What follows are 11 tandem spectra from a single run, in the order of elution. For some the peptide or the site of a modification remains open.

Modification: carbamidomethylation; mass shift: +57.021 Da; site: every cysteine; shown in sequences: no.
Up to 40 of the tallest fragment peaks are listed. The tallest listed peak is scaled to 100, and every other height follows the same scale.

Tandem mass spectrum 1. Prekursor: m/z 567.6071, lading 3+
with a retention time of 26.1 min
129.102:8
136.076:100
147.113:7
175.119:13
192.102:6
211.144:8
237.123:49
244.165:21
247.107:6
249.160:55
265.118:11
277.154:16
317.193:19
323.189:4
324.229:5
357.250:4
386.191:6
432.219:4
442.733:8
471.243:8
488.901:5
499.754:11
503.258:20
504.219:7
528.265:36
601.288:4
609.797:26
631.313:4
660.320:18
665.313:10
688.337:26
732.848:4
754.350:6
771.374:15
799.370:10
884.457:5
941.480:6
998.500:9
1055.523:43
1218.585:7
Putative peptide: NSGLNAVEVNMSFYR (prob. 25%)
Peak annotations: {"imm Y": 136.076, "y_1": 175.119, "y_11(2+)": 665.313, "y_6-H2O": 799.370, "b_9": 884.457, "b_10": 998.500}

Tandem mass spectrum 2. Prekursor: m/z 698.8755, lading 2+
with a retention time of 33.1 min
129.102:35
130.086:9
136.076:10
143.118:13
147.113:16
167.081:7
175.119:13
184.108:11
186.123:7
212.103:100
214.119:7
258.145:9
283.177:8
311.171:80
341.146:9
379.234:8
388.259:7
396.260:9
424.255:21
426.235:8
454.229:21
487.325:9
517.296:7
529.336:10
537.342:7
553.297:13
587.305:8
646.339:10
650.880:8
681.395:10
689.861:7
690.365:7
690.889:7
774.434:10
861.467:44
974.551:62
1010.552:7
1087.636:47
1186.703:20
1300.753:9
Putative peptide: no confident match

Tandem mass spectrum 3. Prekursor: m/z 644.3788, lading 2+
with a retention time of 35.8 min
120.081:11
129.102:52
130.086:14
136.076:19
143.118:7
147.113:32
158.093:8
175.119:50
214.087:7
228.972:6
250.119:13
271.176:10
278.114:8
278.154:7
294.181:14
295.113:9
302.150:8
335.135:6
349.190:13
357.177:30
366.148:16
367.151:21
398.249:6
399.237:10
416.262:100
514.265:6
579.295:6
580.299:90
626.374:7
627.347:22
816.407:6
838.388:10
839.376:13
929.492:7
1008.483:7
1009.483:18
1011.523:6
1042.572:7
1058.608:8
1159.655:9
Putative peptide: KVDKDETLIVK (prob. 90%)
Modified residues: none | Molecular formula: C57H102N14O19 | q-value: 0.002
Peak annotations: {"y_1-H2O": 129.102, "y_1-NH3": 130.086, "y_1": 147.113, "b_7": 816.407, "b_8": 929.492, "b_9": 1042.572, "y_10": 1159.655}

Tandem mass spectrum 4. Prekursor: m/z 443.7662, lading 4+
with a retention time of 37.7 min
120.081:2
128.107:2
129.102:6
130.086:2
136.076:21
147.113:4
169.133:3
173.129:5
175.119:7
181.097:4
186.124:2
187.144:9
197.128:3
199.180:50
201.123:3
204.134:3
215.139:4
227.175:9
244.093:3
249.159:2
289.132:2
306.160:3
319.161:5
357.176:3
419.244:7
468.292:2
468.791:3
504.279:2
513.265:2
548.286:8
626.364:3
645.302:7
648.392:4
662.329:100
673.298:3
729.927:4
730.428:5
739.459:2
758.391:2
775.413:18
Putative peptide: VTIYAGRPAIIIGKDGK (prob. 90%)
Modified residues: none | Molecular formula: C81H138N22O22 | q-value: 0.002
Peak annotations: {"y_1-H2O": 129.102, "y_1-NH3": 130.086, "imm Y": 136.076, "y_1": 147.113, "a_2": 173.129, "y_2-H2O": 186.124, "b_2": 201.123, "y_2": 204.134, "y_3": 319.161, "y_5": 504.279, "y_13(2+)": 648.392, "y_14(2+)": 729.927, "y_14(2+) M+1": 730.428}

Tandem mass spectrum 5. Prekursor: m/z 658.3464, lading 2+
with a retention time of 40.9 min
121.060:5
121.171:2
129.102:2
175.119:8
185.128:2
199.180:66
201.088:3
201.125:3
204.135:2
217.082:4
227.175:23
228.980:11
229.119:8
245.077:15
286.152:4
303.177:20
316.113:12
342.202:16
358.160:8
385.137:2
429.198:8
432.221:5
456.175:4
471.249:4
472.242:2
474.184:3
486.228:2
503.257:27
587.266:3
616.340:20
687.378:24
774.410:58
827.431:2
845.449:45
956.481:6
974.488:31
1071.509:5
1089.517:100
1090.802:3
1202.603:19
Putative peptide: none found

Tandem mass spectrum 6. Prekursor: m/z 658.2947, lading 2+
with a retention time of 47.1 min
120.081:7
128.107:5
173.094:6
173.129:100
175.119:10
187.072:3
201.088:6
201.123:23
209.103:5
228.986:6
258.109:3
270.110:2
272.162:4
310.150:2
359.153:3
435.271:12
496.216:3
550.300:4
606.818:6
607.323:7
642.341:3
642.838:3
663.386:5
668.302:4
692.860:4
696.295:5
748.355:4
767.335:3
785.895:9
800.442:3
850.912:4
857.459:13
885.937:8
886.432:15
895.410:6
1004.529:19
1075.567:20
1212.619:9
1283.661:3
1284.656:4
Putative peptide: GSFEFSDEELR (prob. 65%)
Peak annotations: {"imm F": 120.081, "y_1": 175.119, "y_6": 748.355, "y_7": 895.410}
Likely also present: SIAEGETAHAFGHLDFIR (3+, m/z 657.66): b_2 201.123, b_3 272.162, y_3 435.271, y_4 550.300, y_5 663.386, y_6 800.442, y_7 857.459, y_8 1004.529, y_9 1075.567, y_11 1283.661

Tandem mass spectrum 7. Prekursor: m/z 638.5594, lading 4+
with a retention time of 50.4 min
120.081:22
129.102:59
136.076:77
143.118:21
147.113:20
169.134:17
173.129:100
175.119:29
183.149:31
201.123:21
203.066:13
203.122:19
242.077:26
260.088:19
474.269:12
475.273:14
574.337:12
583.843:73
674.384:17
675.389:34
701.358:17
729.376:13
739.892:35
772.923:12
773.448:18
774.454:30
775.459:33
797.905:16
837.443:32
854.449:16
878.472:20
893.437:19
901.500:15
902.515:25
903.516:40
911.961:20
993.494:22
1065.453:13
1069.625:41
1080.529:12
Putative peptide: none found

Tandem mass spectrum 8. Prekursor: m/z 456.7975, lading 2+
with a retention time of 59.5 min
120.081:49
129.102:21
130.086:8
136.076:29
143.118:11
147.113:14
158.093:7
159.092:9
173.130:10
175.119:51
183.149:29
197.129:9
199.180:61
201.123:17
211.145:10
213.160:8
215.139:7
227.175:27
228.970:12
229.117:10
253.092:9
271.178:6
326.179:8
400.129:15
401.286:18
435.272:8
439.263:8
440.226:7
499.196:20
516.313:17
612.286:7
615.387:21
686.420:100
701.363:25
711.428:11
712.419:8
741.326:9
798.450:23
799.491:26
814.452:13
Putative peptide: LLAVDLLR (prob. 98%)
Modified residues: none | Molecular formula: C42H77N11O11 | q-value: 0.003
Peak annotations: {"y_1-NH3": 158.093, "y_1": 175.119, "a_2": 199.180, "internal DL-CO": 201.123, "b_2": 227.175, "internal DL": 229.117, "y_2-NH3": 271.178, "y_3": 401.286, "y_4": 516.313, "y_5": 615.387, "y_6": 686.420}

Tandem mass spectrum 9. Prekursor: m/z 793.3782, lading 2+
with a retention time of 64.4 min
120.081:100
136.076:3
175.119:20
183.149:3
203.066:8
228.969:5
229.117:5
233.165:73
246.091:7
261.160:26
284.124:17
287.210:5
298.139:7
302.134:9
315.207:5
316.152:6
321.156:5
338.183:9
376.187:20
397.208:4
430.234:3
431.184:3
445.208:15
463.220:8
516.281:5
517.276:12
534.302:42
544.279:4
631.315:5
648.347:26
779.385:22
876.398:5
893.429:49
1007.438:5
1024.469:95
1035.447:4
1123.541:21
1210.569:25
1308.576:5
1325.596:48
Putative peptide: no peptide assigned

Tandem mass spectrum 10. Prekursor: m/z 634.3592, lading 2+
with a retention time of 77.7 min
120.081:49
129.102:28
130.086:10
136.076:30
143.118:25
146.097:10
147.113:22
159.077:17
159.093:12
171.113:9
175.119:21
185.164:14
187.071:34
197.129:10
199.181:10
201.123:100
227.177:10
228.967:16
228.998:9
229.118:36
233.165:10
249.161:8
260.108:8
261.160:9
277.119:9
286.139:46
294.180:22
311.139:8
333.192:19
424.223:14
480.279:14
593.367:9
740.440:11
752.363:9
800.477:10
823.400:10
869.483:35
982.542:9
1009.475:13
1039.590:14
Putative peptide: DAVIYFLLWK (prob. 85%)
Modified residues: none | Molecular formula: C65H94N12O14 | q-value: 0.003
Peak annotations: {"imm F": 120.081, "y_1-H2O": 129.102, "y_1-NH3": 130.086, "imm Y": 136.076, "y_1": 147.113, "a_2": 159.077, "imm W": 159.093, "b_2": 187.071, "b_3": 286.139, "y_2": 333.192, "internal IYF": 424.223}

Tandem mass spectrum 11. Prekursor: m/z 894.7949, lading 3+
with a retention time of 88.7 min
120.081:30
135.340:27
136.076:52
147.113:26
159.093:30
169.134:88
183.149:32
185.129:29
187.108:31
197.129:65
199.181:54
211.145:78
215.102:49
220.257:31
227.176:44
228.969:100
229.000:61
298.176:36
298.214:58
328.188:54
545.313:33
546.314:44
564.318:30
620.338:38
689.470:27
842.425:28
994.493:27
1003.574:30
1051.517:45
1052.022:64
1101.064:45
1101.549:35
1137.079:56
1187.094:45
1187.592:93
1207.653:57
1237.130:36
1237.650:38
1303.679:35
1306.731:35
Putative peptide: no peptide assigned

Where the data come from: Sample details: organism: Metallosphaera javensis; material: whole cells; treatment: none (host monoculture). The digesting enzyme was trypsin. Spectra from Orbitrap Exploris 480, fragmentation method HCD.